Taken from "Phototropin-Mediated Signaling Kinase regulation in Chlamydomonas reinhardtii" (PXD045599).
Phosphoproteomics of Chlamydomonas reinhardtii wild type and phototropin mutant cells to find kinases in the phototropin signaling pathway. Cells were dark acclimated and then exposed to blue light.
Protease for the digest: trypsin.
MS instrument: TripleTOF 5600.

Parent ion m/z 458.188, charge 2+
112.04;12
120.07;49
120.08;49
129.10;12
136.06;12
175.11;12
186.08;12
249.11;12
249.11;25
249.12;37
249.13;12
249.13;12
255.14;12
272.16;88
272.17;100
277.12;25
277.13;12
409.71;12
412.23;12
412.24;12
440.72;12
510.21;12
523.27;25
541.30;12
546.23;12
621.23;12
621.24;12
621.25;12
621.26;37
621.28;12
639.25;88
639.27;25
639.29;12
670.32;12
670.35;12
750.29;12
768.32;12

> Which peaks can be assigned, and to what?
272.17 y2
639.25 y5
120.08 imm. F
249.12 a2
277.12 b2
255.14 y2-NH3
412.23 y4-H3PO4
510.21 y4
621.24 y5-H2O
670.32 y6-H3PO4
750.29 y6-H2O

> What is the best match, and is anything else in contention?
1. FEEGT(ph)PR	99%

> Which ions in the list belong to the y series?
y2, y4 and y5.

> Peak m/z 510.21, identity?
The ion y4 accounts for m/z 510.21: the last 4 residues (GTPR), charge 1+.